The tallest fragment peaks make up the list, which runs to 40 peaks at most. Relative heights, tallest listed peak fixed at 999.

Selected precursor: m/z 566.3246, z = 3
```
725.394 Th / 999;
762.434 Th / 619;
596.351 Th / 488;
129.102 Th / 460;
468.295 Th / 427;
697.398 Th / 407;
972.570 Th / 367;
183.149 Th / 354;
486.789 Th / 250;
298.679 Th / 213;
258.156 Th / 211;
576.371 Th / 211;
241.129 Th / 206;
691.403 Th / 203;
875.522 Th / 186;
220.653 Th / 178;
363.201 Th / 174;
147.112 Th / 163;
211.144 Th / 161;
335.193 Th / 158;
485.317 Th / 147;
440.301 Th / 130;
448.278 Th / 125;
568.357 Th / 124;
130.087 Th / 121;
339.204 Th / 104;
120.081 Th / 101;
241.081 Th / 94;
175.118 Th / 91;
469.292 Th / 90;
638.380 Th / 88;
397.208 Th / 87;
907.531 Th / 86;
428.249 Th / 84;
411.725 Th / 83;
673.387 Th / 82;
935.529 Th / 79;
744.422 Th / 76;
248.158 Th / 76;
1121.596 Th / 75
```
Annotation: 147.112 (y1 +K); 248.158 (y2 +T); 335.193 (y3 +S); 448.278 (y4 +L); 576.371 (y5 +K); 691.403 (y6 +D); 762.434 (y7 +A); 875.522 (y8 +L); 972.570 (y9 +P); 486.789 (y9^2+); 258.156 (b2 +TR); 468.295 (b4 +PI); 596.351 (b5 +Q); 298.679 (b5^2+); 725.394 (b6 +E); 363.201 (b6^2+); 411.725 (b7^2+ +P); 935.529 (b8 +L); 1121.596 (b10 +AD); 129.102 (y1-18); 130.087 (y1-17); 673.387 (y6-18); 744.422 (y7-18); 241.129 (b2-17); 440.301 (a4); 568.357 (a5); 697.398 (a6); 907.531 (a8); 183.149 (int PI-28); 211.144 (int PI); 339.204 (int PIQ); 397.208 (int PLAD); 428.249 (int LADK)
Possible peptides:
#1 TRPIQEPLADKLSTK | 99%
Modifications: none
Formula: C74H129N21O24
Monoisotopic mass: 1695.9519 Da
Precursor mass error: +0.0 ppm
Intensity explained: 91%
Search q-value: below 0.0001
Source protein: DH domain-containing protein (DPMN_124233, A0A9D4JS03)
Taxon: Dreissena polymorpha
Observed mass: 1695.952 Da
Order not shown by the fragments: T1-R2, P3-I4

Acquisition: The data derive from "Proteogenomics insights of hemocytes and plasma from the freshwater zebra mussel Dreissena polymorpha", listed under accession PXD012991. Biological source: Dreissena polymorpha. Proteins were cut into peptides with trypsin. Instrument for these spectra: Q Exactive.